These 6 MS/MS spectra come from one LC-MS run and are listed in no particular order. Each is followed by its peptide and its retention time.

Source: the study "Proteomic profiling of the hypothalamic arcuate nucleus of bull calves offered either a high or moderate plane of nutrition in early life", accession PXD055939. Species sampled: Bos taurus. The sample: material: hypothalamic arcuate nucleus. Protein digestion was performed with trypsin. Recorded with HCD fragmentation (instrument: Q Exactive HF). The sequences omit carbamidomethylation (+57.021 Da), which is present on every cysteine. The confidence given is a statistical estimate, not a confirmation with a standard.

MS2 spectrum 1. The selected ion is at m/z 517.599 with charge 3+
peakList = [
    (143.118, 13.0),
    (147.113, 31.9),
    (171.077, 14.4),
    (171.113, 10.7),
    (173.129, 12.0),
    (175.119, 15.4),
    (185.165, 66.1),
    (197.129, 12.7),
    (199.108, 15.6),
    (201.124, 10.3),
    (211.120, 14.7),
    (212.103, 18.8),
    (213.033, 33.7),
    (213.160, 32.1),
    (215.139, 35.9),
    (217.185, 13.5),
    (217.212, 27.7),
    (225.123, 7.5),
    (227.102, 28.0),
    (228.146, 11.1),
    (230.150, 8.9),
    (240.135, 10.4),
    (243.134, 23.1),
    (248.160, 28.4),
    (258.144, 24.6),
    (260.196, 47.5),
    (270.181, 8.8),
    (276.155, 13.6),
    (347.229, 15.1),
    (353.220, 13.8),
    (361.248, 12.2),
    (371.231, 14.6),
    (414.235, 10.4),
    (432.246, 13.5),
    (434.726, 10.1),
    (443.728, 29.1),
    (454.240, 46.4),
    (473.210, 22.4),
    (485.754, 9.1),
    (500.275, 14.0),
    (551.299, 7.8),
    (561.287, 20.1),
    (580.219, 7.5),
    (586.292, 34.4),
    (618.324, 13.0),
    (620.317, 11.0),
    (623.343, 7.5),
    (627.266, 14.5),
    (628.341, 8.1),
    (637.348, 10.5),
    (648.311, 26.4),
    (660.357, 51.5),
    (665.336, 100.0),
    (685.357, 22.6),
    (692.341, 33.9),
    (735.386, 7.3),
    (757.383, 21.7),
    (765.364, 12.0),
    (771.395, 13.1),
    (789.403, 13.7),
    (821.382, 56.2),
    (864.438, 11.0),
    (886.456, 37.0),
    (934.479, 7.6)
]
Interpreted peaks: 147.113 = y1+, 211.120 = b2-NH3+, 228.146 = b2+, 260.196 = y2+, 276.155 = b5++, 414.235 = y4-H2O+, 432.246 = y4+, 434.726 = y8-H2O++, 443.728 = y8++, 454.240 = b4+, 551.299 = b5+, 561.287 = y5+, 627.266 = internal PEVEGD, 648.311 = b6-NH3+, 660.357 = y6+, 665.336 = b6+, 771.395 = y7-H2O+, 789.403 = y7+, 886.456 = y8+
Possible sequences:
1. ARPEPNPEVEGDLK, firm
RT: 33.4 min

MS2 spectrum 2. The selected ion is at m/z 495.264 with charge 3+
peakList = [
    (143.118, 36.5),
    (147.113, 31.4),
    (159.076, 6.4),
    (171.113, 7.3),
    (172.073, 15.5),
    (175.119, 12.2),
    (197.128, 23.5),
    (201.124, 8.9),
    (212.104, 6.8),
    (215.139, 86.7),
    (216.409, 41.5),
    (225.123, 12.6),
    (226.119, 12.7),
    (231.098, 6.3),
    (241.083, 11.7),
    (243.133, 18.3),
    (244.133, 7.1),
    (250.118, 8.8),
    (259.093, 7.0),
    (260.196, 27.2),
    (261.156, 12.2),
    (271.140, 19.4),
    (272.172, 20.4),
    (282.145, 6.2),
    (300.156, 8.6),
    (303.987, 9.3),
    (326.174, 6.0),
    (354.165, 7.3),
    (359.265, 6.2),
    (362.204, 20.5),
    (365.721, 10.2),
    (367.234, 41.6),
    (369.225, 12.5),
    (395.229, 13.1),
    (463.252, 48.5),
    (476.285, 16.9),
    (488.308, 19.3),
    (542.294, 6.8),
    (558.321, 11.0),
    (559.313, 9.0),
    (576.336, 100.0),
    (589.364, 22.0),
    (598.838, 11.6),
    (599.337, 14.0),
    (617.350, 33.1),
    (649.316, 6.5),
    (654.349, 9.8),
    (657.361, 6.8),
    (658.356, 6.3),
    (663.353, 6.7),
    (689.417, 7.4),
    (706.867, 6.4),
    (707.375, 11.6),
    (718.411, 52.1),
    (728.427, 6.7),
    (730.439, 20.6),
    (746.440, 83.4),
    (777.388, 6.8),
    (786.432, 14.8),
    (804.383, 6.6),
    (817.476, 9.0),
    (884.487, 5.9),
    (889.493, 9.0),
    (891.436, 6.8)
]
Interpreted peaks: 147.113 = y1+, 159.076 = b2+, 215.139 = y4-NH3++, 260.196 = y2+, 282.145 = internal ELG-H2O, 300.156 = internal ELG, 359.265 = y3+, 542.294 = y10++, 558.321 = y5-NH3+, 598.838 = y11++, 599.337 = y11++ M+1, 654.349 = y12-H2O++, 663.353 = y12++, 706.867 = y13++, 777.388 = b8-H2O+, 889.493 = y8+, 891.436 = b9-H2O+
Possible sequences:
1. ASELGHSLNESVLK, firm
RT: 48.9 min

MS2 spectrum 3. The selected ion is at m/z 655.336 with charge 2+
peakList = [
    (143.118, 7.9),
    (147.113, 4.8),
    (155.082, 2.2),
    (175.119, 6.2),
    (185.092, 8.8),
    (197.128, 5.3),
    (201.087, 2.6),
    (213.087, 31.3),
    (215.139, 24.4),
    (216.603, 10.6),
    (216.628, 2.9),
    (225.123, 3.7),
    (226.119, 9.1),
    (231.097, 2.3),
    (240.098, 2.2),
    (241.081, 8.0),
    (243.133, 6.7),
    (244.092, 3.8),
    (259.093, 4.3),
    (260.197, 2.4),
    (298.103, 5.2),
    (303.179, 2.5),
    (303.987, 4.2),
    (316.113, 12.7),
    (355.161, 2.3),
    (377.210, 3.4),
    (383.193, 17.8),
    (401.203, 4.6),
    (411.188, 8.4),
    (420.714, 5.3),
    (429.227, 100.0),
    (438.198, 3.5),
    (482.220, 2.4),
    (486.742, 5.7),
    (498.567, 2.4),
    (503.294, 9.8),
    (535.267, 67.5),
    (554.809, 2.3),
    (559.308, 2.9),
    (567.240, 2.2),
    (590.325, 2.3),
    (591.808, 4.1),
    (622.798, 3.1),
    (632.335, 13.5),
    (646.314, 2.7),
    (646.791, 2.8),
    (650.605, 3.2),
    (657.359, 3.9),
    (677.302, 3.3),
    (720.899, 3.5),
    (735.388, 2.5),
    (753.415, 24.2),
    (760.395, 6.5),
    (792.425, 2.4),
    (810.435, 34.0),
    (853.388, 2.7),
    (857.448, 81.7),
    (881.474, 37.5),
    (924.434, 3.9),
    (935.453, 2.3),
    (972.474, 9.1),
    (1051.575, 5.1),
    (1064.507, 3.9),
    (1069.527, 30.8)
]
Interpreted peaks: 147.113 = y1+, 226.119 = internal AGP, 231.097 = a2+, 241.081 = b2-H2O+, 259.093 = b2+, 260.197 = y2+, 298.103 = b3-H2O+, 316.113 = b3+, 377.210 = y7++, 411.188 = b4-H2O+, 482.220 = b5-H2O+, 559.308 = y5+, 753.415 = y7+, 792.425 = y8-H2O+, 810.435 = y8+, 881.474 = y9+, 1051.575 = y11+
Possible sequences:
1. EEGIAGPPPDSLK, firm
RT: 43.8 min

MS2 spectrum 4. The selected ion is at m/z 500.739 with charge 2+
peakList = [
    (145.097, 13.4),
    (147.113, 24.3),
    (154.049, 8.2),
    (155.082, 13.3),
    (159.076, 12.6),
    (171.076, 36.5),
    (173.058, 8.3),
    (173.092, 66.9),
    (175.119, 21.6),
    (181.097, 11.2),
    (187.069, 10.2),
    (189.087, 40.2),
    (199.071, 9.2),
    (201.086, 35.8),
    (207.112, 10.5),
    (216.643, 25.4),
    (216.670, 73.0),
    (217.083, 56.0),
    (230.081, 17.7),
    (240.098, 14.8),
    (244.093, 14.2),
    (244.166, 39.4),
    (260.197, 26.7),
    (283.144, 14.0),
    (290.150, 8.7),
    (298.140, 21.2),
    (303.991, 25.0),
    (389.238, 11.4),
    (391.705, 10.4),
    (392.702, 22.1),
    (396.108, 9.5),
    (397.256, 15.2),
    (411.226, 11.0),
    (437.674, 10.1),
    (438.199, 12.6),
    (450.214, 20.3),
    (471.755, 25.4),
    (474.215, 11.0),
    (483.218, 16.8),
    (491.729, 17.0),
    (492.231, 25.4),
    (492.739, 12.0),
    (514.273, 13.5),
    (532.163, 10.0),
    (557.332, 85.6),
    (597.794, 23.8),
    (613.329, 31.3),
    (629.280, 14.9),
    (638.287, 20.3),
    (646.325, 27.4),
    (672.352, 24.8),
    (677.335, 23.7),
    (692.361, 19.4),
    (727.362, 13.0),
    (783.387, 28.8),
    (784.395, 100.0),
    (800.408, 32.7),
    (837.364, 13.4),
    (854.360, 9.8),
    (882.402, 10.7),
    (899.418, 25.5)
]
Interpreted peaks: 147.113 = y1+, 189.087 = a2+, 199.071 = b2-H2O+, 217.083 = b2+, 260.197 = y2+, 392.702 = y7++, 397.256 = y3+, 450.214 = y8++, 491.729 = precursor-H2O++, 613.329 = y5+, 784.395 = y7+, 854.360 = b8+, 882.402 = y8-NH3+, 899.418 = y8+
Possible sequences:
1. TDGNSEHLK, firm
RT: 23.8 min

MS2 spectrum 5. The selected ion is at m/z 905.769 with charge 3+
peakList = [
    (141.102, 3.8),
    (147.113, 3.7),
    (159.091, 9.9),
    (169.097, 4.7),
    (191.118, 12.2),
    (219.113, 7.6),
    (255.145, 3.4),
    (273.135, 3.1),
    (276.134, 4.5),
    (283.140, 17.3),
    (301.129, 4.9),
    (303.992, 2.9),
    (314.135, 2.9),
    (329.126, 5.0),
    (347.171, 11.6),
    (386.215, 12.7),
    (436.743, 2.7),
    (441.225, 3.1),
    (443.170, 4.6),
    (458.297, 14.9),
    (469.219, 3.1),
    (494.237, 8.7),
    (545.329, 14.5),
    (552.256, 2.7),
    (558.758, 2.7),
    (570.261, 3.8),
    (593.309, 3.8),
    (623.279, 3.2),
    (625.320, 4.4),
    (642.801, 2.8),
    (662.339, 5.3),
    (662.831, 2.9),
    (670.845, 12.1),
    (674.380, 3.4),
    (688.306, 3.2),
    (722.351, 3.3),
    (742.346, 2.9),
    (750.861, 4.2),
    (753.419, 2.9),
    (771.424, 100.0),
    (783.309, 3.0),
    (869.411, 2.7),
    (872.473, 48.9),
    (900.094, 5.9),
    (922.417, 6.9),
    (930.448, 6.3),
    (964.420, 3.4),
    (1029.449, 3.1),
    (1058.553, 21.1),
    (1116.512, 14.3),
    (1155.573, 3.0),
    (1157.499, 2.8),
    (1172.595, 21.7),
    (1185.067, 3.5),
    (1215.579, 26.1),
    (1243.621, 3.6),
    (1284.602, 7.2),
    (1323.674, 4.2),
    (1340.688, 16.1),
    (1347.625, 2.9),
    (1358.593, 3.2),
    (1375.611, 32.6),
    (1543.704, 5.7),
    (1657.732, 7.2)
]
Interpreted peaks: 141.102 = internal PA-CO, 147.113 = y1+, 159.091 = immonium W, 169.097 = internal PA, 191.118 = a2+, 219.113 = b2+, 273.135 = internal NW-CO, 276.134 = internal FQ, 283.140 = internal PAN, 301.129 = internal NW, 314.135 = internal PES, 329.126 = internal CPA, 347.171 = b3+, 386.215 = y7++, 436.743 = y8++, 443.170 = internal CPAN, 458.297 = y4+, 469.219 = internal PANW, 494.237 = b4+, 545.329 = y5+, 558.758 = b10++, 593.309 = b5+, 625.320 = internal PESPTI, 670.845 = y12++, 688.306 = b12++, 722.351 = b6+, 742.346 = y13-NH3++, 750.861 = y13++, 753.419 = y7-H2O+, 771.424 = y7+, 872.473 = y8+, 900.094 = precursor-NH3+++, 922.417 = b16++, 930.448 = b8+, 964.420 = b17-NH3++, 1058.553 = y9+, 1116.512 = b10+, 1155.573 = y10-NH3+, 1172.595 = y10+, 1185.067 = y21++, 1215.579 = b11+, 1243.621 = y11+, 1340.688 = y12+, 1358.593 = b12-NH3+, 1375.611 = b12+, 1543.704 = b14+, 1657.732 = b15+
Possible sequences:
1. AFQFVEAHGEVCPANWTPESPTIK, firm
RT: 82.8 min

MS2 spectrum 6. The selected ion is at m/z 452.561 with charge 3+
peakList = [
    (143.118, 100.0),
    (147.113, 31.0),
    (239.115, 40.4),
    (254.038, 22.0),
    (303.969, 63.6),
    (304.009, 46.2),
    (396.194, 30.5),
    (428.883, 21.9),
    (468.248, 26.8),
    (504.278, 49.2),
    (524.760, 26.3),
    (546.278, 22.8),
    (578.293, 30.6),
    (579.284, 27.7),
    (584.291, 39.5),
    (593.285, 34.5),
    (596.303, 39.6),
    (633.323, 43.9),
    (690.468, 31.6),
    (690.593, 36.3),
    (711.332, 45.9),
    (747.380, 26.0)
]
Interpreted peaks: 143.118 = a2+, 147.113 = y1+, 239.115 = internal HT, 428.883 = y11+++, 468.248 = y4+, 524.760 = y9++, 546.278 = b5+, 578.293 = y5-H2O+, 593.285 = y10++, 596.303 = y5+, 711.332 = y6+
Possible sequences:
1. AVHTHVN[+0.9840]QGYTK, firm
RT: 17.3 min